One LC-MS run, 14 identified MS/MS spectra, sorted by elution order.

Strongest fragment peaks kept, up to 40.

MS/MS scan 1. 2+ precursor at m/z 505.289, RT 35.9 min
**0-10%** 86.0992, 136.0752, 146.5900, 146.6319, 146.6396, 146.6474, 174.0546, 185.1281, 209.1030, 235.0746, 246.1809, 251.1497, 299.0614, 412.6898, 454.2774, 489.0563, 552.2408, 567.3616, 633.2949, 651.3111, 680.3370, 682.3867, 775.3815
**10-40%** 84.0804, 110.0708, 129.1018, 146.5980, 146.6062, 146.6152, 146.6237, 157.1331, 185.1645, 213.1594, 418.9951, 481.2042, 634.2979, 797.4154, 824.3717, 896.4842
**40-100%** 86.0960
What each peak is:
246.1809 y2 +KV
454.2774 y4 +HA
567.3616 y5 +L
682.3867 y6 +D
797.4154 y7 +D
896.4842 y8 +V
213.1594 b2 +IV
185.1645 a2
209.1030 int HA
251.1497 int LH
481.2042 int DDLH
84.0804 Imm-K-NH3
86.0960 Imm-L/I
110.0708 Imm-H
Match: IVDDLHAKV (firm)
Residues whose order the peaks leave open: H6-A7, K8-V9

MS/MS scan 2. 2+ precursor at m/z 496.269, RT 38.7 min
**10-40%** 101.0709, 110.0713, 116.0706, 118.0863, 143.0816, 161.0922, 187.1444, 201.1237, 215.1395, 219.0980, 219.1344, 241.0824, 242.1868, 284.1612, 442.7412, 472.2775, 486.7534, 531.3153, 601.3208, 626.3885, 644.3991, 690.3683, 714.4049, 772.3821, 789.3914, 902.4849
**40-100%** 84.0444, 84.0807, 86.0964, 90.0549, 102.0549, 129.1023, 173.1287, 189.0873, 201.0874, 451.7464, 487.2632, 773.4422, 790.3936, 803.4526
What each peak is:
90.0549 y1 +A
219.0980 y2 +E
690.3683 y6
803.4526 y7 +I
189.0873 b2 +ST
531.3153 b5 +IKT
644.3991 b6 +L
773.4422 b7 +E
902.4849 b8 +E
451.7464 b8 2+
201.0874 y2-H2O
284.1612 b3-H2O
626.3885 b6-H2O
442.7412 b8-H2O 2+
161.0922 a2
487.2632 parent-H2O 2+
187.1444 int TI-CO
215.1395 int TI
242.1868 int IK
472.2775 int KTLE
84.0444 Imm-E-H2O
84.0807 Imm-K-NH3
86.0964 Imm-L/I
102.0549 Imm-E
Match: STIKTLEEA (firm)
Residues whose order the peaks leave open: S1-T2, K4-T5

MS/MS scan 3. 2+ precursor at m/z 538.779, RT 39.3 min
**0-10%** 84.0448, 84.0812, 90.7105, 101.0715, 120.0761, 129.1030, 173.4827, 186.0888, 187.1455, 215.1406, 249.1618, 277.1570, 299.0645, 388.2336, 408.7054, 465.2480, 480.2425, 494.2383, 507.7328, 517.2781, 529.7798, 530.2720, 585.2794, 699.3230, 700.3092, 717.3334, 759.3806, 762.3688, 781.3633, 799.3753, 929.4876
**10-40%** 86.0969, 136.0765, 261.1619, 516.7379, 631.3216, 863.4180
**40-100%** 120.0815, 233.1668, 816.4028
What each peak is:
388.2336 y3 +RNV
517.2781 y4 +E
631.3216 y5 +N
759.3806 y6 +Q
816.4028 y7 +G
408.7054 y7 2+
929.4876 y8 +L
465.2480 y8 2+
261.1619 b2 +FL
480.2425 b8 2+
799.3753 y7-NH3
233.1668 a2
529.7798 parent-H2O 2+
530.2720 parent-NH3 2+
186.0888 int GQ
84.0448 Imm-E-H2O
86.0969 Imm-L/I
101.0715 Imm-Q
120.0815 Imm-F
Match: FLGQNERNV (firm)
Residues whose order the peaks leave open: R7-N8

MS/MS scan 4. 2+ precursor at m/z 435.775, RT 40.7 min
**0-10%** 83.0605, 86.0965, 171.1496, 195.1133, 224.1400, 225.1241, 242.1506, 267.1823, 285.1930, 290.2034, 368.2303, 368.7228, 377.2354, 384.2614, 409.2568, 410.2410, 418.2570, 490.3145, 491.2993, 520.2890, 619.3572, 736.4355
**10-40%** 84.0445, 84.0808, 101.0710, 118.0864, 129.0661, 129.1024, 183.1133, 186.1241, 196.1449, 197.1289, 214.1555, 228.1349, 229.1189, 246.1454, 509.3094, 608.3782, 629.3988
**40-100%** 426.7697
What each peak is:
118.0864 y1 +V
246.1454 y2 +Q
629.3988 y6
242.1506 b2 +QI
377.2354 b7 2+
228.1349 y2-H2O
229.1189 y2-NH3
224.1400 b2-H2O
225.1241 b2-NH3
409.2568 b4-H2O
410.2410 b4-NH3
509.3094 b5-NH3
608.3782 b6-NH3
736.4355 b7-NH3
368.2303 b7-H2O 2+
368.7228 b7-NH3 2+
101.0710 a1
214.1555 a2
426.7697 parent-H2O 2+
186.1241 int GK
285.1930 int GKV
384.2614 int GKVV
84.0445 Imm-Q-NH3
84.0808 Imm-K-NH3
86.0965 Imm-L/I
Match: QIGKVVQV (good)
Residues whose order the peaks leave open: Q1-I2, G3-V6

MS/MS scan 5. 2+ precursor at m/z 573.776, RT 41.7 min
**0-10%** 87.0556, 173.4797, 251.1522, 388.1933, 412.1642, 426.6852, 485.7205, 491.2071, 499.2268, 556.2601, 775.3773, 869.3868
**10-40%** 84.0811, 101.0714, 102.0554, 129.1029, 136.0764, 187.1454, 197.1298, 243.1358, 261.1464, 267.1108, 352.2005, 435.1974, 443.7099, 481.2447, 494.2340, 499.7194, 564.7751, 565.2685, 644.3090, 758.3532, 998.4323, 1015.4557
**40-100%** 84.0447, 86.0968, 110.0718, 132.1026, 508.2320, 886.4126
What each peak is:
132.1026 y1 +L
261.1464 y2 +E
352.2005 b3 +TLH
481.2447 b4 +E
644.3090 b5 +Y
758.3532 b6 +N
886.4126 b7 +Q
443.7099 b7 2+
1015.4557 b8 +E
508.2320 b8 2+
243.1358 y2-H2O
197.1298 b2-H2O
869.3868 b7-NH3
435.1974 b7-NH3 2+
998.4323 b8-NH3
499.2268 b8-H2O 2+
499.7194 b8-NH3 2+
187.1454 a2
564.7751 parent-H2O 2+
565.2685 parent-NH3 2+
251.1522 int LH
267.1108 int HE
84.0447 Imm-E-H2O
86.0968 Imm-L/I
87.0556 Imm-N
101.0714 Imm-Q
102.0554 Imm-E
110.0718 Imm-H
136.0764 Imm-Y
Match: TLHEYNQEL (firm)
Residues whose order the peaks leave open: T1-H3

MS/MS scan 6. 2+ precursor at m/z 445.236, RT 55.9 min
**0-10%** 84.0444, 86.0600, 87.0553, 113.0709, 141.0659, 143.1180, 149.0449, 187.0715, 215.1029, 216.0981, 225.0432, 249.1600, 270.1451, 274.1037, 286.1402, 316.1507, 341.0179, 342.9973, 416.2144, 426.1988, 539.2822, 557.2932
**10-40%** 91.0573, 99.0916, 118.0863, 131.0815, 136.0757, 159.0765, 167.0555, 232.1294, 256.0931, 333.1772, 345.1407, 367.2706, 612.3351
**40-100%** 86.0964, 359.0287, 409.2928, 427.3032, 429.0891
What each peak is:
118.0863 y1 +V
232.1294 y2 +N
333.1772 y3 +T
159.0765 b2 +GT
274.1037 b3 +D
345.1407 b4 +A
557.2932 b6 +VI
215.1029 y2-NH3
316.1507 y3-NH3
141.0659 b2-H2O
256.0931 b3-H2O
426.1988 b5-H2O
539.2822 b6-H2O
131.0815 a2
286.1402 int DAV
86.0964 Imm-L/I
87.0553 Imm-N
Match: GTDAVITNV (firm)
Residues whose order the peaks leave open: G1-T2, V5-I6

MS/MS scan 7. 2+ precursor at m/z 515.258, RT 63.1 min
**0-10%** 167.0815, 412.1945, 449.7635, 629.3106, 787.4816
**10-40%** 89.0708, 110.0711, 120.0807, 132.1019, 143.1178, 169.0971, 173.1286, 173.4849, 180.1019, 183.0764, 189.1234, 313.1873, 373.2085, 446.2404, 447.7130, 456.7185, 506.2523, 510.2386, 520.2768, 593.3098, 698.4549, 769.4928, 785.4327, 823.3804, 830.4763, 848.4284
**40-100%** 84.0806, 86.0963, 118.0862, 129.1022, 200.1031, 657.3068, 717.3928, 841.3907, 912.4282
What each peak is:
118.0862 y1 +V
189.1234 y2 +A
373.2085 y4 +PS
520.2768 y5 +F
510.2386 b4
657.3068 b5 +F
841.3907 b7 +PS
912.4282 b8 +A
456.7185 b8 2+
446.2404 b4-CH4SO
593.3098 b5-CH4SO
823.3804 b7-H2O
412.1945 b7-H2O 2+
848.4284 b8-CH4SO
447.7130 b8-H2O 2+
629.3106 a5
506.2523 parent-H2O 2+
84.0806 Imm-K-NH3
120.0807 Imm-F
Match: KSFM[Oxidation]FPSAV (firm)
Residues whose order the peaks leave open: K1-M4, P6-S7

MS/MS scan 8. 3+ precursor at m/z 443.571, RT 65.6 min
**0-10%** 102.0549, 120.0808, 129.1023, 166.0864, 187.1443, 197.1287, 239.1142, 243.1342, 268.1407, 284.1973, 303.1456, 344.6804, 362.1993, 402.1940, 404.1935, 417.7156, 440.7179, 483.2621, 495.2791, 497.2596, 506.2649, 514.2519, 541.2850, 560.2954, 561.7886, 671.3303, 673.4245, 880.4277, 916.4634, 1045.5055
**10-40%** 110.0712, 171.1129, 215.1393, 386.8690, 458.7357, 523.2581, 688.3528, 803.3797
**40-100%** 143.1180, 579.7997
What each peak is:
166.0864 y1 +F
303.1456 y2 +H
404.1935 y3 +T
560.2954 y4 +R
688.3528 y5 +Q
344.6804 y5 2+
803.3797 y6 +D
402.1940 y6 2+
916.4634 y7 +L
458.7357 y7 2+
1045.5055 y8 +E
523.2581 y8 2+
579.7997 y9 2+ +L
386.8690 y9 3+
171.1129 b2 +GL
284.1973 b3 +L
671.3303 y5-NH3
514.2519 y8-H2O 2+
143.1180 a2
215.1393 int LE-CO
239.1142 int TH
243.1342 int LE
102.0549 Imm-E
110.0712 Imm-H
120.0808 Imm-F
Match: GLLELDQRTHF (firm)
Residues whose order the peaks leave open: G1-L2

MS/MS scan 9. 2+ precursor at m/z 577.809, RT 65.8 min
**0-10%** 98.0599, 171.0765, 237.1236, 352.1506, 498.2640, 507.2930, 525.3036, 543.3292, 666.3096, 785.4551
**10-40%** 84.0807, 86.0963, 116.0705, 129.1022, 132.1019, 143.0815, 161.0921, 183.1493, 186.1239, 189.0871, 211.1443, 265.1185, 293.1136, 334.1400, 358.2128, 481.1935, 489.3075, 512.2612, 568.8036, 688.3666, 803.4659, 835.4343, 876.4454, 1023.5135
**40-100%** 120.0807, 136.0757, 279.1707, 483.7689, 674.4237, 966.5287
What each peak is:
132.1019 y1 +L
279.1707 y2 +F
489.3075 y4 +PI
674.4237 y6 +GK
803.4659 y7 +E
966.5287 y8 +Y
483.7689 y8 2+
189.0871 b2 +ST
352.1506 b3 +Y
481.1935 b4 +E
666.3096 b6 +GK
876.4454 b8 +PI
1023.5135 b9 +F
512.2612 b9 2+
785.4551 y7-H2O
171.0765 b2-H2O
334.1400 b3-H2O
161.0921 a2
568.8036 parent-H2O 2+
183.1493 int PI-CO
186.1239 int GK
211.1443 int PI
237.1236 int TY-CO
265.1185 int TY
293.1136 int YE
358.2128 int PIF
84.0807 Imm-K-NH3
86.0963 Imm-L/I
120.0807 Imm-F
136.0757 Imm-Y
Match: STYEGKPIFL (firm)
Residues whose order the peaks leave open: S1-T2, G5-K6, P7-I8

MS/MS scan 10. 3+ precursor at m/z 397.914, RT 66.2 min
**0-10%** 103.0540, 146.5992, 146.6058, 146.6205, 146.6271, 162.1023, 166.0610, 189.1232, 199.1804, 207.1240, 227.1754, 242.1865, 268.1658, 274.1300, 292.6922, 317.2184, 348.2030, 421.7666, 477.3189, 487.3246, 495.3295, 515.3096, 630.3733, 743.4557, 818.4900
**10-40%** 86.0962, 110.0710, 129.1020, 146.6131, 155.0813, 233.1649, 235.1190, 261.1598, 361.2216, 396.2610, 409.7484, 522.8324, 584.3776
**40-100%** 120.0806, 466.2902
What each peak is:
189.1232 y2 +VA
317.2184 y3 +K
487.3246 y5 +GL
584.3776 y6 +P
292.6922 y6 2+
361.2216 y7 2+ +H
818.4900 y8 +P
409.7484 y8 2+
466.2902 y9 2+ +L
522.8324 y10 2+ +L
261.1598 b2 +FL
233.1649 a2
155.0813 int PG
199.1804 int LL-CO
207.1240 int PH-CO
227.1754 int LL
235.1190 int PH
242.1865 int LK
268.1658 int PGL
348.2030 int LPH
396.2610 int PGLK
495.3295 int PGLKV
630.3733 int PHPGLK
86.0962 Imm-L/I
110.0710 Imm-H
120.0806 Imm-F
Match: FLLPHPGLKVA (firm)
Residues whose order the peaks leave open: G7-L8, V10-A11

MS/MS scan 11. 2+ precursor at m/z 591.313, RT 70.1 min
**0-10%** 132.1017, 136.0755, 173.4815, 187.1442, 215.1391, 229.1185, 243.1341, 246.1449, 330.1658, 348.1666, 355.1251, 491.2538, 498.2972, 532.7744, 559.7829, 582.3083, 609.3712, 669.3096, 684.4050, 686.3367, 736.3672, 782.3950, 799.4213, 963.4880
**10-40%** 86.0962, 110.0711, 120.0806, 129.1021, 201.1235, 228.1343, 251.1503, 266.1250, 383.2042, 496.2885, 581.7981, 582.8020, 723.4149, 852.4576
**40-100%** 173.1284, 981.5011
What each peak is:
246.1449 y2 +QV
383.2042 y3 +H
496.2885 y4 +L
609.3712 y5 +L
723.4149 y6 +N
852.4576 y7 +E
981.5011 y8 +E
491.2538 y8 2+
201.1235 b2 +SL
330.1658 b3 +E
686.3367 b6 +ENL
799.4213 b7 +L
532.7744 b9 2+ +HQ
228.1343 y2-H2O
229.1185 y2-NH3
963.4880 y8-H2O
669.3096 b6-NH3
782.3950 b7-NH3
173.1284 a2
582.3083 parent-H2O 2+
582.8020 parent-NH3 2+
215.1391 int LE-CO
243.1341 int LE
251.1503 int LH
266.1250 int HQ
86.0962 Imm-L/I
110.0711 Imm-H
Match: SLEENLLHQV (firm)
Residues whose order the peaks leave open: S1-L2

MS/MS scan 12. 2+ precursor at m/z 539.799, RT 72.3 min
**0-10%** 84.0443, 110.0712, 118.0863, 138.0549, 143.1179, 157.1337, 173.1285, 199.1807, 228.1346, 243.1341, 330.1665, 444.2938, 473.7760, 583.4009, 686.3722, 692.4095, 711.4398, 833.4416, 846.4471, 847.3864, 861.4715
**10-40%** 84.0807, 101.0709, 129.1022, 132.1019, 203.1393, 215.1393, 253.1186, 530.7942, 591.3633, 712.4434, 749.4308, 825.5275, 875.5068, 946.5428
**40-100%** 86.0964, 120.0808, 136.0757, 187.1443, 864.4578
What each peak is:
118.0863 y1 +V
444.2938 y4 +LRG
591.3633 y5 +F
692.4095 y6 +T
749.4308 y7 +G
864.4578 y8 +D
215.1393 b2 +TL
330.1665 b3 +D
846.4471 y8-H2O
187.1443 a2
530.7942 parent-H2O 2+
86.0964 Imm-L/I
120.0808 Imm-F
Match: TLDGTFLRGV (firm)
Residues whose order the peaks leave open: T1-L2, L7-G9

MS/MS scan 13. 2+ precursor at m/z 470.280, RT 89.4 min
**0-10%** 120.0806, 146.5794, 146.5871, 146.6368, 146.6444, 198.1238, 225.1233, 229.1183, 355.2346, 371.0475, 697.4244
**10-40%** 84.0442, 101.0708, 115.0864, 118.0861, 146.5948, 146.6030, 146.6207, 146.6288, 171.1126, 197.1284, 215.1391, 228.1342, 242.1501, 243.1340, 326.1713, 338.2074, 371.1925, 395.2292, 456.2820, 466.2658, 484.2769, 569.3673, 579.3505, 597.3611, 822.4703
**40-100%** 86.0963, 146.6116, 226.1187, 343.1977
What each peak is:
118.0861 y1 +V
343.1977 y3 +PQ
456.2820 y4 +I
697.4244 y7 +LGA
243.1340 b2 +EL
484.2769 b5 +LGA
597.3611 b6 +I
822.4703 b8 +PQ
228.1342 y2-H2O
229.1183 y2-NH3
326.1713 y3-NH3
225.1233 b2-H2O
338.2074 b3-H2O
395.2292 b4-H2O
466.2658 b5-H2O
579.3505 b6-H2O
215.1391 a2
569.3673 a6
171.1126 int LG
198.1238 int PQ-CO
226.1187 int PQ
242.1501 int LGA
355.2346 int LLGA
84.0442 Imm-E-H2O
86.0963 Imm-L/I
101.0708 Imm-Q
Match: ELLGAIPQV (firm)
Residues whose order the peaks leave open: E1-L2, L3-A5, P7-Q8

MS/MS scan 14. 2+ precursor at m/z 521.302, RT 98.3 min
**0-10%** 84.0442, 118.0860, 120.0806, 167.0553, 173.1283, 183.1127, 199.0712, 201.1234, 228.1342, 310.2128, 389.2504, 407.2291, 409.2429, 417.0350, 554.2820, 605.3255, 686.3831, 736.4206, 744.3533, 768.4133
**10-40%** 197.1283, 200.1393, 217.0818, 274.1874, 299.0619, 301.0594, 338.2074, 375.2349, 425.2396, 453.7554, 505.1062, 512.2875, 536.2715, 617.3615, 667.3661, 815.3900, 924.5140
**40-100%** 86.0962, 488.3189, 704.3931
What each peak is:
118.0860 y1 +V
274.1874 y2 +R
375.2349 y3 +T
488.3189 y4 +I
617.3615 y5 +E
704.3931 y6 +S
409.2429 y7 2+ +L
338.2074 b3 +[Gln->pyro-Glu]-QLL
425.2396 b4 +S
554.2820 b5 +E
667.3661 b6 +I
768.4133 b7 +T
924.5140 b8 +R
686.3831 y6-H2O
407.2291 b4-H2O
536.2715 b5-H2O
453.7554 b8-H2O 2+
84.0442 a1
197.1283 a2
310.2128 a3
173.1283 int LS-CO
183.1127 int LS-H2O
199.0712 int SE-H2O
201.1234 int LS
217.0818 int SE
86.0962 Imm-L/I
Match: [Gln->pyro-Glu]-QLLSEITRV (firm)
Residues whose order the peaks leave open: Q1-L2

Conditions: Sample from Homo sapiens. Sample details: run type: fraction series; strain: SK-N-MC expressing HLA-A*02:01; material: cells; health: Ewing sarcoma; treatment: interferon gamma; dose: 100 IU/mL; time: 24 h; extract: HLA class I peptides (bb7.2 immunoprecipitation); fraction: 4. The peptides were not produced by a protease digestion step. MS instrument: Orbitrap Fusion | fragmentation: HCD.